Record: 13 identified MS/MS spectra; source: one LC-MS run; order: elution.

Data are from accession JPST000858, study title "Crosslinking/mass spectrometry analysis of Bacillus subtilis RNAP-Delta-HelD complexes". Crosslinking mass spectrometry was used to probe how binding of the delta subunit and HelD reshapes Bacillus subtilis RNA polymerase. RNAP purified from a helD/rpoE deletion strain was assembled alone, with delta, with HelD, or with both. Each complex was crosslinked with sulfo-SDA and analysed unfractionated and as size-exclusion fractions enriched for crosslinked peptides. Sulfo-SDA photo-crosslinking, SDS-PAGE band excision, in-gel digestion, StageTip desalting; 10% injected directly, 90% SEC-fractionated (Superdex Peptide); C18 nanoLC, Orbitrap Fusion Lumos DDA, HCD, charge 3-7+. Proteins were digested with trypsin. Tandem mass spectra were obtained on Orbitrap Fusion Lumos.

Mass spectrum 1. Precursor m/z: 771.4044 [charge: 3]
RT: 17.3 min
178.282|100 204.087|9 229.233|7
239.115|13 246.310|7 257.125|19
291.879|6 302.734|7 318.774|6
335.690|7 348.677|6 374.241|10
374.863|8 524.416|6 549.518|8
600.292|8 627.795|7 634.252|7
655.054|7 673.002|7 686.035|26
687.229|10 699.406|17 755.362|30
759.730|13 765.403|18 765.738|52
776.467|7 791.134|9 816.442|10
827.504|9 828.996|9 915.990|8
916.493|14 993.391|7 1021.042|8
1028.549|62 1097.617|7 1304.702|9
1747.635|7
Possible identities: {"QQPQAQKAQQSFDKPVEVQK": 0.90}
Explained intensity: 45%; Observed mass: 2311.191 Da
Peaks accounted for: y3+ 374.241, y6+ 699.406, y7+ 827.504, y11+ 1304.702, y14++ 816.442, y16++ 915.990, y18++ 1028.549, y18+++ 686.035, b2+ 257.125, b2-H2O+ 239.115, precursor-H2O+++ 765.403, precursor-NH3+++ 765.738, y16++ M+1 916.493

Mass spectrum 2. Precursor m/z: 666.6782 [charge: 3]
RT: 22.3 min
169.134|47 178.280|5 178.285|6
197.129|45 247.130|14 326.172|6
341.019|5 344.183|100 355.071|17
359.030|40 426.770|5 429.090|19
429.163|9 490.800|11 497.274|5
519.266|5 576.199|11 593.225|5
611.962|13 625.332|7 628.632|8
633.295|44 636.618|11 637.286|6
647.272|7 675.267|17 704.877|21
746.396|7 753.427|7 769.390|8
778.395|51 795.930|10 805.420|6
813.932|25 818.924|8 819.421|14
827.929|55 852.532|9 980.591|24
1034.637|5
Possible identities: {"KVKPVSNVQPTDDM[+15.9949]VPVE": 0.90}
Explained intensity: 65%; Observed mass: 1997.013 Da
Peaks accounted for: y2+ 247.130, y3+ 344.183, b8+ 852.532, b8++ 426.770, b9+ 980.591, b9++ 490.800, b13++ 704.877, b14++ 778.395, b15++ 827.929, y3-H2O+ 326.172, b14-H2O++ 769.390, b15-H2O++ 818.924, b15-NH3++ 819.421, internal-PV-CO 169.134, internal-PV 197.129, internal-PTDD 429.163, internal-PVSNV 497.274, internal-PTDDM[+15.9949] 576.199, internal-PVSNVQ 625.332, internal-PTDDM[+15.9949]V 675.267

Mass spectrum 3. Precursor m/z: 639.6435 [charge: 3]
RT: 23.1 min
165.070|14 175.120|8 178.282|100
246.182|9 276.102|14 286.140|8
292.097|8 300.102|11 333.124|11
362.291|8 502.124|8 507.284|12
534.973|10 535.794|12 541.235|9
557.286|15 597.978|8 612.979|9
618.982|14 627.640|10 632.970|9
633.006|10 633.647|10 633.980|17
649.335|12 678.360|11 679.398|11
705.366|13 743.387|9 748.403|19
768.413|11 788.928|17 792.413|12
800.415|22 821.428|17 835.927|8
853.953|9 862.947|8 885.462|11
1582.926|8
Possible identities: {"M[+15.9949]QGVEIDDKHVEVM[+15.9949]VR": 0.90}
Explained intensity: 22%; Observed mass: 1915.909 Da
Peaks accounted for: y1+ 175.120, y5+ 649.335, y6+ 748.403, y7+ 885.462, y8++ 507.284, b2+ 276.102, b3+ 333.124, precursor-H2O+++ 633.647, internal-GVE 286.140, precursor-H2O+++ M+1 633.980

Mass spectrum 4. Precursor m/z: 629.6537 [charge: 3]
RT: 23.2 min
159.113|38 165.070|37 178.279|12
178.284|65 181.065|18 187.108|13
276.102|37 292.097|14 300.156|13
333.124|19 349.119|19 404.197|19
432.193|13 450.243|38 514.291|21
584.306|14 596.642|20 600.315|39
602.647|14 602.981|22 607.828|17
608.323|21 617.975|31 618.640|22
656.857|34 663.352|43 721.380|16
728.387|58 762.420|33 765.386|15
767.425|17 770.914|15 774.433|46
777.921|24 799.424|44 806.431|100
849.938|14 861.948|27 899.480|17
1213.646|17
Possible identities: {"M[+15.9949]QGVEISDKHIEVMVR": 0.90}
Explained intensity: 31%; Observed mass: 1885.939 Da
Peaks accounted for: y10+ 1213.646, y12++ 728.387, y13++ 777.921, y14++ 806.431, b2+ 276.102, b3+ 333.124, b4+ 432.193, y15-NH3++ 861.948, a4+ 404.197, precursor-CH4SO+++ 608.323

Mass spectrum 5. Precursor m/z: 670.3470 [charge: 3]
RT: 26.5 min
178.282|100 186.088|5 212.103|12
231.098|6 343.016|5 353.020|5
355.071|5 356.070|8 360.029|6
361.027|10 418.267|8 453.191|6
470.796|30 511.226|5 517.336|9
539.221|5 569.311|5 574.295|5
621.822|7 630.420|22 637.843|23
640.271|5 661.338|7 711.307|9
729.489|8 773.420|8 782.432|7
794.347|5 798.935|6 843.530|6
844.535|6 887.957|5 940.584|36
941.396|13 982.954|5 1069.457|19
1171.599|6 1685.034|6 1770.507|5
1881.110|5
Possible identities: {"ANSEHTATEQPNVIVLSAK": 0.99}
Explained intensity: 42%; Observed mass: 2008.019 Da
Peaks accounted for: y4+ 418.267, y5+ 517.336, y6+ 630.420, y7+ 729.489, y8+ 843.530, y9+ 940.584, y9++ 470.796, b2+ 186.088, b5+ 539.221, b6+ 640.271, b7+ 711.307, b9+ 941.396, b10+ 1069.457, b8-H2O+ 794.347, a5+ 511.226, y8+ M+1 844.535

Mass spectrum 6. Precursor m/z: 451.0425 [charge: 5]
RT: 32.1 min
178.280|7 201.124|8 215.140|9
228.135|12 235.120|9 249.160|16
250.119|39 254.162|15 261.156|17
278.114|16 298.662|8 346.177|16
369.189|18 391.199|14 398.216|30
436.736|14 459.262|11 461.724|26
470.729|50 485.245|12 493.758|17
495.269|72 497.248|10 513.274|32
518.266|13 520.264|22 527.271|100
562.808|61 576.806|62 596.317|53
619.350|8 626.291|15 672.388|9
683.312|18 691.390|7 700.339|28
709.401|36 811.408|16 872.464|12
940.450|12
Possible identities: {"RPDQEGKEIVLNYLTPHNK": 0.99}
Explained intensity: 77%; Observed mass: 2250.176 Da
Peaks accounted for: y2+ 261.156, y3+ 398.216, y4+ 495.269, y5+ 596.317, y5++ 298.662, y6+ 709.401, y7+ 872.464, y7++ 436.736, y8++ 493.758, b2+ 254.162, b3+ 369.189, b4+ 497.248, b5+ 626.291, b6+ 683.312, b7+ 811.408, b8+ 940.450, b8++ 470.729, b9++ 527.271, b10++ 576.806, y6-H2O+ 691.390, y8-NH3++ 485.245, b8-H2O++ 461.724, b9-H2O++ 518.266, internal-LT 215.140, internal-LN 228.135, internal-PH 235.120, internal-NY-CO 250.119, internal-NY 278.114, internal-LNY 391.199

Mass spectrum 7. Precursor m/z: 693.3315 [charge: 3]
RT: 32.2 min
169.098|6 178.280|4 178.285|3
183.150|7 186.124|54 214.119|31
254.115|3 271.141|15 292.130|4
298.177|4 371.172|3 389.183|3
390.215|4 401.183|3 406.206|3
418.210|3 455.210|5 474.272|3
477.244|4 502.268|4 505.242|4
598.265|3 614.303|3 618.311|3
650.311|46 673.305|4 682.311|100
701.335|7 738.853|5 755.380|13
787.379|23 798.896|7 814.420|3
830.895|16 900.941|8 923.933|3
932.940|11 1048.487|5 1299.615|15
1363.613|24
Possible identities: {"NVGFSPIPAM[+15.9949]SM[+15.9949]ISHASGSR": 0.99}
Explained intensity: 93%; Observed mass: 2076.973 Da
Peaks accounted for: y4+ 406.206, y5+ 477.244, y6+ 614.303, y7+ 701.335, y8+ 814.420, y10+ 1048.487, y11++ 598.265, y13+ 1363.613, y13++ 682.311, y14++ 738.853, y15++ 787.379, y16++ 830.895, y18++ 932.940, b2+ 214.119, b3+ 271.141, b4+ 418.210, b5+ 505.242, y4-NH3+ 389.183, y13-CH4SO+ 1299.615, y13-CH4SO++ 650.311, y13-H2O++ 673.305, y15-CH4SO++ 755.380, y16-CH4SO++ 798.896, y18-CH4SO++ 900.941, y18-H2O++ 923.933, b3-NH3+ 254.115, b4-NH3+ 401.183, a2+ 186.124, a4+ 390.215, internal-PA 169.098, internal-GFS 292.130, internal-SPI 298.177

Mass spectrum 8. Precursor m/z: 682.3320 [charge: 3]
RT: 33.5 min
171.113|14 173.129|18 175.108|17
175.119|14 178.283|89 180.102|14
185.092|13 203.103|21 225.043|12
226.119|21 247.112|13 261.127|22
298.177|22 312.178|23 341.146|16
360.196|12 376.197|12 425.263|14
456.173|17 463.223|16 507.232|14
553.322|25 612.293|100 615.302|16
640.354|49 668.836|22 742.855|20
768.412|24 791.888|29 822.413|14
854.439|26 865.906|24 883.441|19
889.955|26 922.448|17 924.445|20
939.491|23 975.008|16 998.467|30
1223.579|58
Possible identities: {"TTLM[+15.9949]VM[+15.9949]LPQDDQSGALHR": 0.99}
Explained intensity: 66%; Observed mass: 2043.974 Da
Peaks accounted for: y1+ 175.119, y2+ 312.178, y3+ 425.263, y5+ 553.322, y6+ 640.354, y7+ 768.412, y8+ 883.441, y9+ 998.467, y11+ 1223.579, y11++ 612.293, y12++ 668.836, y14++ 791.888, b2+ 203.103, b4+ 463.223, b7+ 822.413, y7-NH3++ 376.197, b2-H2O+ 185.092, b3-H2O+ 298.177, a2+ 175.108, internal-PQ 226.119, internal-M[+15.9949]V 247.112, internal-LM[+15.9949] 261.127, internal-PQD 341.146, internal-LM[+15.9949]V 360.196, internal-PQDD 456.173, internal-LM[+15.9949]VM[+15.9949] 507.232

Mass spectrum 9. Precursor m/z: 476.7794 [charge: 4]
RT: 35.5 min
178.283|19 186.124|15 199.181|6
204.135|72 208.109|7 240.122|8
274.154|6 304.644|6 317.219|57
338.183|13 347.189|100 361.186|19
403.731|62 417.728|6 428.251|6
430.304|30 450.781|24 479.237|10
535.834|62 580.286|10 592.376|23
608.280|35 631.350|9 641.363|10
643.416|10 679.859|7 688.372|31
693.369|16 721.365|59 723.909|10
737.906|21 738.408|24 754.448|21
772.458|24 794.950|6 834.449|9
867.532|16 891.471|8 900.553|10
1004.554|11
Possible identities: {"FEITVMIGIVVGLSQIGK": 0.90}
Explained intensity: 41%; Observed mass: 1903.088 Da
Peaks accounted for: y2+ 204.135, y3+ 317.219, y9+ 900.553, y9++ 450.781, y11++ 535.834, y12++ 592.376, b6+ 721.365, b7+ 834.449, b8+ 891.471, b9+ 1004.554, y2-H2O+ 186.124, y4-NH3+ 428.251, a6+ 693.369

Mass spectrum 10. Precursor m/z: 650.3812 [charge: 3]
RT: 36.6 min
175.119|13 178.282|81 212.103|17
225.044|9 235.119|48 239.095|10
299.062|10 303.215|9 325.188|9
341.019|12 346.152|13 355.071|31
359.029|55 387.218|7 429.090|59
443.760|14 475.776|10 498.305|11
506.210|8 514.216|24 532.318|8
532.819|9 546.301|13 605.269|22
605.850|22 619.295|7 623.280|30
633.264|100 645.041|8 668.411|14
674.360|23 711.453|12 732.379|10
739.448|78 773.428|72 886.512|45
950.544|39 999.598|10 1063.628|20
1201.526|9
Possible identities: {"RLLDLGAPNIIVQNEKR": 0.99}
Explained intensity: 46%; Observed mass: 1948.122 Da
Peaks accounted for: y1+ 175.119, y2+ 303.215, y4+ 546.301, y5+ 674.360, y6+ 773.428, y6++ 387.218, y7+ 886.512, y7++ 443.760, y8+ 999.598, y10++ 605.850, b4+ 498.305, b6+ 668.411, b7+ 739.448, b9+ 950.544, b9++ 475.776, b10+ 1063.628, b10++ 532.318, a7+ 711.453, internal-PN 212.103, internal-PNI 325.188, b10++ M+1 532.819

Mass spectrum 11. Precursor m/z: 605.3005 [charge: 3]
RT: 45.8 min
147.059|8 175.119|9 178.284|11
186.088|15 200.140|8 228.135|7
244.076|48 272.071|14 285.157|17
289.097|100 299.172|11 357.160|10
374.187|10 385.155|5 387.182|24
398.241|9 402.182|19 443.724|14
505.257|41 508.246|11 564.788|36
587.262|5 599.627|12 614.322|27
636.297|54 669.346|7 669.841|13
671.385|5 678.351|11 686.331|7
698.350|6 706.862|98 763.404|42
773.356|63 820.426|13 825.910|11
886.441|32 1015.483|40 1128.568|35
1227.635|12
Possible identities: {"IGEDATVSIFDEFDKK": 0.85}
Explained intensity: 25%; Observed mass: 1812.880 Da
Peaks accounted for: y9+ 1128.568, y9++ 564.788, y10+ 1227.635, y10++ 614.322, b6+ 587.262, b7+ 686.331, b8+ 773.356, b9+ 886.441, precursor-NH3+++ 599.627

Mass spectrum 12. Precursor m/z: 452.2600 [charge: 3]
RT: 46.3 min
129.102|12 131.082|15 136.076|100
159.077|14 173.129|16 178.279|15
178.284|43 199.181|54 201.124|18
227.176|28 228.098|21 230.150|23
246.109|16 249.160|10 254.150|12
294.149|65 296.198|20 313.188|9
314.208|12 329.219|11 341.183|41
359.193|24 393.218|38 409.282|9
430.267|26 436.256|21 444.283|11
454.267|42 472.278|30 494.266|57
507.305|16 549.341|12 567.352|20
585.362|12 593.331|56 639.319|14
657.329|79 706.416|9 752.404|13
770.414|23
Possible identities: {"LISASLLYTVM[+15.9949]K": 0.99}
Explained intensity: 82%; Observed mass: 1353.758 Da
Peaks accounted for: y2+ 294.149, y3+ 393.218, y4+ 494.266, y5+ 657.329, y6+ 770.414, b2+ 227.176, b3+ 314.208, b5+ 472.278, b6+ 585.362, y1-H2O+ 129.102, y2-CH4SO+ 230.150, y3-CH4SO+ 329.219, y4-CH4SO+ 430.267, y5-CH4SO+ 593.331, y5-H2O+ 639.319, y6-CH4SO+ 706.416, y6-H2O+ 752.404, b3-H2O+ 296.198, b5-H2O+ 454.267, b6-H2O+ 567.352, a2+ 199.181, a5+ 444.283, internal-SA-CO 131.082, internal-SA 159.077, internal-IS-CO 173.129, internal-IS 201.124, internal-SAS-H2O 228.098, internal-SAS 246.109, internal-ISAS 359.193, Imm-Y 136.076

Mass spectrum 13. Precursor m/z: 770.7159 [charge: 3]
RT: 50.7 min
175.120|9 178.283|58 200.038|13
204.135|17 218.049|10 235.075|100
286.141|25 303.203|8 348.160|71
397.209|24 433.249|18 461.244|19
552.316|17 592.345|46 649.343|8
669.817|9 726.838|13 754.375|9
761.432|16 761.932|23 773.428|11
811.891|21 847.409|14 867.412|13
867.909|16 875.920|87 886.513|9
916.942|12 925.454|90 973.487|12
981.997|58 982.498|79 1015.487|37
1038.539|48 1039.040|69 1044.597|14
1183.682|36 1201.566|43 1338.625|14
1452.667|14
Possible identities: {"SM[+15.9949]IIVGAGINHWFNSDTIYR": 0.99}
Explained intensity: 74%; Observed mass: 2309.126 Da
Peaks accounted for: y1+ 175.120, y4+ 552.316, y6+ 754.375, y8+ 1015.487, y9+ 1201.566, y10+ 1338.625, y10++ 669.817, y11+ 1452.667, y11++ 726.838, y13++ 811.891, y14++ 847.409, y15++ 875.920, y16++ 925.454, y17++ 981.997, y18++ 1038.539, b2+ 235.075, b3+ 348.160, b4+ 461.244, y15-NH3++ 867.412, y16-NH3++ 916.942, y17-NH3++ 973.487, a4+ 433.249, y15-NH3++ M+1 867.909, y17++ M+1 982.498, y18++ M+1 1039.040